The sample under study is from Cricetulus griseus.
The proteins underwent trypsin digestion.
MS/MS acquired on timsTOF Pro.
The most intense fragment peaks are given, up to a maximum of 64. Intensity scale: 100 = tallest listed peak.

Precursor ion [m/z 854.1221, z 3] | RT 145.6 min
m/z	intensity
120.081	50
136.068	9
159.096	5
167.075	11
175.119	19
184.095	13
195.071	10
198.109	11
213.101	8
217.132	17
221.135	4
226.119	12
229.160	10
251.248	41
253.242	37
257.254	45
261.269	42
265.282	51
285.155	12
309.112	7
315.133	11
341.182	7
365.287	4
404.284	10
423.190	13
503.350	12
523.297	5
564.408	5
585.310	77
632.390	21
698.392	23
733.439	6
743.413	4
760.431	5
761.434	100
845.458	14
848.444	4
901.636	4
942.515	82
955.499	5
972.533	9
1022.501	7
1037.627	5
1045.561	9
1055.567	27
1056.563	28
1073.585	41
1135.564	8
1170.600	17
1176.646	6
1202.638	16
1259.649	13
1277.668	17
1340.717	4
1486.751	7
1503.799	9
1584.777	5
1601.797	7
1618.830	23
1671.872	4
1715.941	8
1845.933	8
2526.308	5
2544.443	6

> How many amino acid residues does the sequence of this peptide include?
Residue count: 20.

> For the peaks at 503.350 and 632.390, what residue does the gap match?
Gap of 129.040 observed, consistent with residue mass 129.043 for glutamate (E).

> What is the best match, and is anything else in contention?
1. (+304.21)-VVEEPNTFGLNNPFLPQANR - 99%

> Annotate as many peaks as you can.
{"120.081": "Imm-F", "175.119": "y1+", "226.119": "internal PQ", "285.155": "internal GLN", "341.182": "y6-NH3++", "404.284": "b1+", "503.350": "b2+", "585.310": "y5+", "632.390": "b3+", "698.392": "y6+", "733.439": "a4+", "761.434": "b4+", "845.458": "y7+", "848.444": "precursor-NH3+++", "942.515": "y8+", "955.499": "b6-NH3+", "972.533": "b6+", "1055.567": "b7-H2O+", "1056.563": "y9+", "1073.585": "b7+", "1170.600": "y10+", "1202.638": "b8-H2O+", "1259.649": "b9-H2O+", "1277.668": "b9+", "1340.717": "y12+", "1601.797": "b12-NH3+", "1618.830": "b12+", "1845.933": "b14-NH3+"}

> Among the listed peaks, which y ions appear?
y1, y5, y6, y7, y8, y9, y10 and y12.

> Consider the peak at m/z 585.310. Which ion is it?
The ion at m/z 585.310 is y5+, corresponding to the last 5 residues (PQANR), charge 1+.